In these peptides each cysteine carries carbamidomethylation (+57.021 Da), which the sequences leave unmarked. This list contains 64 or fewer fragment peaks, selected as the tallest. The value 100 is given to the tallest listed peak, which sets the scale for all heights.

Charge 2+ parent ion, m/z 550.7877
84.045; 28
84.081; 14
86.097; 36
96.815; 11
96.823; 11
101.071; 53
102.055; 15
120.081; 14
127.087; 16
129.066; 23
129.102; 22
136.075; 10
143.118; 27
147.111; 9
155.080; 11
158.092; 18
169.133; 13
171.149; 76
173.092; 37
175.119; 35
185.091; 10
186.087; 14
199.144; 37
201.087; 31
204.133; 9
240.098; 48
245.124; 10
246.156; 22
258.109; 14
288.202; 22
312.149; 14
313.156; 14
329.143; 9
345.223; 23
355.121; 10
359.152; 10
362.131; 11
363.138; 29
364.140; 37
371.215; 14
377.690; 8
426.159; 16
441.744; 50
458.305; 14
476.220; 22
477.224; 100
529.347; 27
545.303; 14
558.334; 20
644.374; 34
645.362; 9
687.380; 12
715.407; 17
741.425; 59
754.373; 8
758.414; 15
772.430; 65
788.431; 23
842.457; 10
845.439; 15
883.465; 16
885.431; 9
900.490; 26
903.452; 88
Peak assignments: 84.045 (imm. E-H2O); 86.097 (imm. L/I); 101.071 (imm. Q); 102.055 (imm. E); 158.092 (y1-NH3); 173.092 (a2); 175.119 (y1); 201.087 (b2); 246.156 (y2); 258.109 (int. ADA); 329.143 (b3); 345.223 (y3); 441.744 (y9-H2O 2+); 458.305 (y4); 529.347 (y5); 644.374 (y6); 715.407 (y7); 772.430 (y8); 883.465 (y9-NH3); 900.490 (y9)
Peptide call: AEQGADALVAR
Posterior probability: 0.99
Modified residues: none | Elemental formula: C45H77N15O17 | Theoretical neutral mass: 1099.5622 Da | Precursor mass error: -1.2 ppm | Explained intensity: 37% | Bonds covered: 9 of 10 | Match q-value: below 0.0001 | Precursor neutral mass: 1099.561 Da

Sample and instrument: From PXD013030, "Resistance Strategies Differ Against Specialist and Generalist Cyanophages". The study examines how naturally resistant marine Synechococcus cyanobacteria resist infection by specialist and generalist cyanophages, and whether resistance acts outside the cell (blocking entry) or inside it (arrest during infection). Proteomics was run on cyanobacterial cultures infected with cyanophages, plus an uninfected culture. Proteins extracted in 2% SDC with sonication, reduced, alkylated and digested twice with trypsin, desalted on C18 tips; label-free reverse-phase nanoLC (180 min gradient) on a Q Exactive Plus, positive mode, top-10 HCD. Experimental condition: organism: Synechococcus; treatment: cyanophage infection. For digestion, trypsin was used. Frag. method: HCD.